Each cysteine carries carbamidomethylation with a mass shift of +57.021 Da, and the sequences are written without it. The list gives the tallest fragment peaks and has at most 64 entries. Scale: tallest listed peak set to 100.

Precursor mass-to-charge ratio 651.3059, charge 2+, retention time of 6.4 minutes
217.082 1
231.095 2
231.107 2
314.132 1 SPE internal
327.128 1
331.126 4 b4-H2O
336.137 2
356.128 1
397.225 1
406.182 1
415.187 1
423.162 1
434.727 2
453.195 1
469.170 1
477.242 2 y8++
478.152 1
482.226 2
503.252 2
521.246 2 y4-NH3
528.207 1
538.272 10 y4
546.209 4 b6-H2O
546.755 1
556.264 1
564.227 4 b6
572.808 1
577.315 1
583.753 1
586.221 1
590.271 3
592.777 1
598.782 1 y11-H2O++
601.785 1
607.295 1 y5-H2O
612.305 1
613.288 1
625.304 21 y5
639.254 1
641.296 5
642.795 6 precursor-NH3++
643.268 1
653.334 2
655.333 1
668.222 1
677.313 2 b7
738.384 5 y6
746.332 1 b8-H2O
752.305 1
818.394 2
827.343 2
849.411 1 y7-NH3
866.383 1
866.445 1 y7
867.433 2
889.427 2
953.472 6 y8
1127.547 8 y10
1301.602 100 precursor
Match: SSSSSQISPEHR (secure)
Modified residues: none
Formula: C51H84N18O22
Theoretical neutral mass: 1300.6008 Da
Mass error: -2.7 ppm
Matched intensity: 74%
Cleavages seen: 6 of 11
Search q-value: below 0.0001
Source protein: Ubiquitin carboxyl-terminal hydrolase 13 (UBP13, P38187)
Measured neutral mass: 1300.597 Da
Order not fixed by the main ion series: P9-R12

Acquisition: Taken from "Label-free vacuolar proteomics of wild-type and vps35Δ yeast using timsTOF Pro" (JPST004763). The material is from Saccharomyces cerevisiae. Isolated vacuoles digested with the iST kit; label-free DDA-PASEF on a timsTOF Pro; searched against UniProt yeast with PEAKS Studio X at 1% FDR. The sample: strain: BY4741; material: isolated vacuoles; genotype: vps35 deletion; time: stationary phase. The protease used was trypsin. For these measurements the instrument was timsTOF Pro.